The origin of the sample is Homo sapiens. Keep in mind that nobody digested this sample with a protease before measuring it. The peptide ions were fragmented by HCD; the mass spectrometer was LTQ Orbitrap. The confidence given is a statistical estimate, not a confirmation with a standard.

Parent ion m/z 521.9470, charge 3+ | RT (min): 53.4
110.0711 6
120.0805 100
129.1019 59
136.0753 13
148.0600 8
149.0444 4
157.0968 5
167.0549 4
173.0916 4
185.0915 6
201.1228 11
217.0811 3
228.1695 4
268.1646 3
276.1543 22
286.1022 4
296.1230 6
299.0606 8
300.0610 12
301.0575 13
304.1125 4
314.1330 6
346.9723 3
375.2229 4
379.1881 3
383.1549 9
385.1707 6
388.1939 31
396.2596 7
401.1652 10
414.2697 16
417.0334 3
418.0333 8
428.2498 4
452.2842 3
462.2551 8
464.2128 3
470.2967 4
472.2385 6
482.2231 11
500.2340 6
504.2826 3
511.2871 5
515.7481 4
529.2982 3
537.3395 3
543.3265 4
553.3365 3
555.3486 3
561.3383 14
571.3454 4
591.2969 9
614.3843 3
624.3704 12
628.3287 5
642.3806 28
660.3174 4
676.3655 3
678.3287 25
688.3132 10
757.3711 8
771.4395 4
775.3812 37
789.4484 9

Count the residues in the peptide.
14 residues long.

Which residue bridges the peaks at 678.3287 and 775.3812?
The gap is 97.0525, which matches proline (P), residue mass 97.0528.

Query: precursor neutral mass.
Using (m/z − 1.00728) × 3, the mass is 1562.819 Da.

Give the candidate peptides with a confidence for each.
DIKLTAFPSESVKE (prob. 99%)

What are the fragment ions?
m/z 120.0805: Imm-F
m/z 148.0600: y1
m/z 157.0968: internal-PS-CO
m/z 173.0916: internal-TA
m/z 185.0915: internal-PS
m/z 201.1228: a2
m/z 217.0811: internal-SE
m/z 228.1695: internal-VK
m/z 276.1543: y2
m/z 286.1022: internal-SES-H2O
m/z 296.1230: internal-PSE-H2O
m/z 304.1125: internal-SES
m/z 314.1330: internal-PSE
m/z 375.2229: y3
m/z 379.1881: y7-H2O^2+
m/z 388.1939: y7^2+
m/z 401.1652: internal-PSES
m/z 414.2697: internal-KLTA
m/z 452.2842: b4-H2O
m/z 462.2551: y4
m/z 470.2967: b4
m/z 500.2340: internal-PSESV
m/z 553.3365: b5-H2O
m/z 571.3454: b5
m/z 591.2969: y5
m/z 614.3843: a6
m/z 624.3704: b6-H2O
m/z 628.3287: internal-PSESVK
m/z 642.3806: b6
m/z 660.3174: y6-H2O
m/z 678.3287: y6
m/z 757.3711: y7-H2O
m/z 771.4395: b7-H2O
m/z 775.3812: y7
m/z 789.4484: b7

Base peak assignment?
m/z 120.0805 is assigned as Imm-F, that is, the immonium ion of phenylalanine.

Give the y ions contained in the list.
y1, y2, y3, y4, y5, y6 and y7.